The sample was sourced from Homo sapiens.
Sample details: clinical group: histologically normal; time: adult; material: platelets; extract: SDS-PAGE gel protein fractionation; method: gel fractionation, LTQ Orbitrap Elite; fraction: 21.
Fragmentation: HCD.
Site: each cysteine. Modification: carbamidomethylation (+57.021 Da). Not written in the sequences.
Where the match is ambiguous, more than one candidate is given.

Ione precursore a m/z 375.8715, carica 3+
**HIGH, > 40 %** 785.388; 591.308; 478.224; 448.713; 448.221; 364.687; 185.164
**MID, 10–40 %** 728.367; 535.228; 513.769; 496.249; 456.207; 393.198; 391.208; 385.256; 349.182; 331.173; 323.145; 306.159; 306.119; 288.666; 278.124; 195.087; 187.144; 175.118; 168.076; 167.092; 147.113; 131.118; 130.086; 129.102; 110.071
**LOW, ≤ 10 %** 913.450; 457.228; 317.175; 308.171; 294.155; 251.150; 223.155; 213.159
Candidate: VLQGHLESSR (0.99)
PTMs: none
Molecular formula: C47H80N16O16
Error: -1.0 ppm
Share of listed intensity explained: 72%
Bond coverage: 8 of 9
Source protein: Platelet glycoprotein Ib alpha chain (GP1BA, P07359)
Protein positions: 507-516
Taxon: Homo sapiens
Order not fixed by the main ion series: none
Peaks accounted for:
110.071	imm H
167.092	GH-CO internal
175.118	y1
185.164	a2
195.087	GH internal
213.159	b2
223.155	HL-CO internal
251.150	HL internal
308.171	GHL internal
323.145	QGH internal
331.173	y3-H2O
349.182	y3
364.687	y6++
393.198	y7++
448.221	y8-H2O++
448.713	y8-NH3++
457.228	y8++
478.224	y4
513.769	y9++
591.308	y5
728.367	y6
785.388	y7
913.450	y8